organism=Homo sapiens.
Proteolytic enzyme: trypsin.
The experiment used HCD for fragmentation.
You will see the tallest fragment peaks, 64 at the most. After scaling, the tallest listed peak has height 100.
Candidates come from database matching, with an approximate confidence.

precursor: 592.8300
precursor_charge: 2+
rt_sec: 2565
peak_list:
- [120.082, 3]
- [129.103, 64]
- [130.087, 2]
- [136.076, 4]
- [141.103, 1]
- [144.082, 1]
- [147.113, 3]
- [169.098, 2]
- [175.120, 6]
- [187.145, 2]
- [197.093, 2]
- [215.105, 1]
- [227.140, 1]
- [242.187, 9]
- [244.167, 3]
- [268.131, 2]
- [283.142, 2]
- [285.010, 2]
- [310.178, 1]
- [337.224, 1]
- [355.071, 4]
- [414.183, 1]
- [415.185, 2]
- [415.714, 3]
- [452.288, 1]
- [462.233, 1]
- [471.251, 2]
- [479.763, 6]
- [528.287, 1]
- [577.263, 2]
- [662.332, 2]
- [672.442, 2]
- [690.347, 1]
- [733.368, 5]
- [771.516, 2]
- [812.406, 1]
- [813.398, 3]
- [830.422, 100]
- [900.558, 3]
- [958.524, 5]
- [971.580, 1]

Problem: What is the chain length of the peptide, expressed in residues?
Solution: A total of 10 residues.

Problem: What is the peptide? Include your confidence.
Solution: (ac)-ALKPANMLER
Match probability: 0.99

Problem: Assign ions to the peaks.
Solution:
| m/z | ion |
|---|---|
| 141.103 | PA-CO internal |
| 169.098 | PA internal |
| 175.120 | y1 |
| 227.140 | b2 |
| 242.187 | LK internal |
| 283.142 | PAN internal |
| 337.224 | b3-H2O |
| 414.183 | PANM internal |
| 415.714 | y7^2 |
| 452.288 | b4 |
| 471.251 | y8-NH3^2 |
| 479.763 | y8^2 |
| 662.332 | y5 |
| 733.368 | y6 |
| 812.406 | y7-H2O |
| 813.398 | y7-NH3 |
| 830.422 | y7 |
| 958.524 | y8 |